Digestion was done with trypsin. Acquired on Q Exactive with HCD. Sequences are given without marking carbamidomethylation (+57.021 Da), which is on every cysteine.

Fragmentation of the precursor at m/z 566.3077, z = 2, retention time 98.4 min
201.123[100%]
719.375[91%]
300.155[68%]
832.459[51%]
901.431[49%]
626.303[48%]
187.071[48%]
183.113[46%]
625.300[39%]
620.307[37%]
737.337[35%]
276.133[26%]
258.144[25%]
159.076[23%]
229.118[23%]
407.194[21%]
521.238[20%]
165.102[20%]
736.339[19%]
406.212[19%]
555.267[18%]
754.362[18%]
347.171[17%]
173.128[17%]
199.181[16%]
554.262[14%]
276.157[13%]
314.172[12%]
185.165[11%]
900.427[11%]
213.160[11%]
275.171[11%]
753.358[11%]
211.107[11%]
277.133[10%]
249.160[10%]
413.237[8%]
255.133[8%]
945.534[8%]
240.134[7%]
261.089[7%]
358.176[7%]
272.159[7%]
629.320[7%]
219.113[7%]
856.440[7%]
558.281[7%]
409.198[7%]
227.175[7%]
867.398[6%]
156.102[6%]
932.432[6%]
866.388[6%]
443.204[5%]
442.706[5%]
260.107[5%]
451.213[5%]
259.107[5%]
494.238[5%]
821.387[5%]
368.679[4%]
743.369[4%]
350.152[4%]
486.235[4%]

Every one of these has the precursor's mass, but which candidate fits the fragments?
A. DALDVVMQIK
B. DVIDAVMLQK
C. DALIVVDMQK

The answer is DALIVVDMQK, option C. Matching the b and y ions to the spectrum gives 4 for A, 1 for B and 10 for C.

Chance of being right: 99%
Fragment ions:
m/z 275.17: y2
m/z 406.21: y3
m/z 521.24: y4
m/z 620.31: y5
m/z 719.38: y6
m/z 832.46: y7
m/z 945.53: y8
m/z 187.07: b2
m/z 300.16: b3
m/z 413.24: b4
m/z 258.14: y2-17
m/z 159.08: a2
m/z 272.16: a3
m/z 314.17: internal VVD
Probably co-isolated: EVFQAFMEK/2 at m/z 564.77, with b2 229.12, y2 276.16, y3 407.19, y4 554.26, y5 625.30, y6 753.36, y7 900.43